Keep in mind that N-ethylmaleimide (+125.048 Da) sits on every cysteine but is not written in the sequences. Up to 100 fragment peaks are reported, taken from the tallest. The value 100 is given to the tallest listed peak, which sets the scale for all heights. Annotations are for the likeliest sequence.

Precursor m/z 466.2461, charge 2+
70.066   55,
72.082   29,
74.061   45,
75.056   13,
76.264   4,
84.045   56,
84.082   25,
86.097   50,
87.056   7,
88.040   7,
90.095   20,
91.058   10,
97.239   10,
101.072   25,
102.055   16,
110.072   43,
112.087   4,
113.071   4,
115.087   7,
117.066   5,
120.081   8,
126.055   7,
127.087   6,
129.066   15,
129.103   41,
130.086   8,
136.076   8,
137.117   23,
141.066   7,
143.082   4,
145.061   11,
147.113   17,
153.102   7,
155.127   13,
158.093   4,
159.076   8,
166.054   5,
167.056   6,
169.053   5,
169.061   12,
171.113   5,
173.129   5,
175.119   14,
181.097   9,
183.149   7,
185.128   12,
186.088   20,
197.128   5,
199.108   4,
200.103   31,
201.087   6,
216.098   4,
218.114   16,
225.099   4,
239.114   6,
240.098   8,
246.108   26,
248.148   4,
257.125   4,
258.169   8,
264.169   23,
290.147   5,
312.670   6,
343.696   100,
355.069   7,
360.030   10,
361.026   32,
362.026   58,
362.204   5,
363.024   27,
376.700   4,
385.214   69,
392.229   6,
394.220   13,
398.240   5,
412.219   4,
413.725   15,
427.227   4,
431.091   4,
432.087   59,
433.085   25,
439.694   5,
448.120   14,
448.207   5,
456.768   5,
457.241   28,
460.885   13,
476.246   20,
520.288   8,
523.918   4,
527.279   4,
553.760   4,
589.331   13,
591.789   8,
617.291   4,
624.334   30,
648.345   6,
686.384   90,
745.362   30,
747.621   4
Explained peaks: 147.113 (y1), 362.204 (y3), 476.246 (y4), 589.331 (y5), 686.384 (y6), 343.696 (y6++), 394.220 (y7++), 145.061 (b2), 246.108 (b3), 129.103 (y1-H2O), 130.086 (y1-NH3), 385.214 (y7-H2O++), 413.725 (y8-H2O++), 117.066 (a2), 218.114 (a3), 457.241 (precursor-H2O++), 412.219 (internal PINS), 70.066 (immonium P), 74.061 (immonium T), 84.045 (immonium Q-NH3), 84.082 (immonium K-NH3), 86.097 (immonium L/I), 87.056 (immonium N), 101.072 (immonium Q)
Best match: SGTPINSQK - 0.99
Calculated mass: 930.4771 Da | Precursor error: +0.6 ppm | Intensity explained: 46% | Bond coverage: 6 of 8 | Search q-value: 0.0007 | Observed mass: 930.478 Da | Order taken from the database: S1-G2, S7-Q8

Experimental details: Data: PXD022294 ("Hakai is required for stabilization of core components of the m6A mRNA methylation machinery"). Species sampled: Drosophila melanogaster. Conditions of this sample: strain: S2R+; material: cells; silac mix: Hakai knockdown (heavy) vs lacZ control knockdown (light), forward. The proteins were cleaved with trypsin. Fragmentation was carried out by HCD, with Q Exactive Plus as the instrument.